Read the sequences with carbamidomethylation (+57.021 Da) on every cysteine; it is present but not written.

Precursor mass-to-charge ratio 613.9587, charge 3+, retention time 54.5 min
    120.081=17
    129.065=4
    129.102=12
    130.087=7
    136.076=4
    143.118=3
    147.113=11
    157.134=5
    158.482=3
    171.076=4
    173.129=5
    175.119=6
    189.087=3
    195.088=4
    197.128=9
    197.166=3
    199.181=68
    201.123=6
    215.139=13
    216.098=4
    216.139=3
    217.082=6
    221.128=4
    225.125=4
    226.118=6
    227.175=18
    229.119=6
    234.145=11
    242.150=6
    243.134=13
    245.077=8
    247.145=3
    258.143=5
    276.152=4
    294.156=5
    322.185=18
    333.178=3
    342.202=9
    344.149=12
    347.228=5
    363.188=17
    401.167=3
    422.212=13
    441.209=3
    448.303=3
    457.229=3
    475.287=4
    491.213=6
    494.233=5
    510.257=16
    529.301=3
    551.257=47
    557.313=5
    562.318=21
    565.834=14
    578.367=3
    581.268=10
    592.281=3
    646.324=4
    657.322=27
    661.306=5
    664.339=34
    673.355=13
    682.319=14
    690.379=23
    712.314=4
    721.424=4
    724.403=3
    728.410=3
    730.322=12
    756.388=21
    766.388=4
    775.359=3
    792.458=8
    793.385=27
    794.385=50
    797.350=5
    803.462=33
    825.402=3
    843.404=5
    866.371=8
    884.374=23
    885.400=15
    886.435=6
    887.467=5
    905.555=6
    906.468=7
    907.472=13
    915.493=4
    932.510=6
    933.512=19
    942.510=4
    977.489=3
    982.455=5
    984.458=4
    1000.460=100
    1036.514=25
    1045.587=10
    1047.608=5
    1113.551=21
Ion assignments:
120.081: Imm-F
175.119: y1
189.087: a2
217.082: b2
322.185: y2
422.212: b7^2
494.233: y4
581.268: y5
682.319: y6
712.314: b6-18
730.322: b6
797.350: y7
825.402: b7-18
843.404: b7
866.371: y8-18
884.374: y8
Proposed sequence: TDLEK(fo)DIISDTSGDFR, speculative; (fo)-TDLEKDIISDTSGDFR, speculative
Positional isomers that this scan does not fully resolve.

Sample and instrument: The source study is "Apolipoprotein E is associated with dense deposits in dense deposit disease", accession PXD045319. The specimen is from Homo sapiens. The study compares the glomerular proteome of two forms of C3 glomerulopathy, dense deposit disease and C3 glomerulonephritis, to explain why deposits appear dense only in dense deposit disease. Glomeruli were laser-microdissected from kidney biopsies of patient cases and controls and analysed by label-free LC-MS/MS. The sample: material: laser-microdissected glomeruli (FFPE kidney biopsy). Digestion was done with trypsin.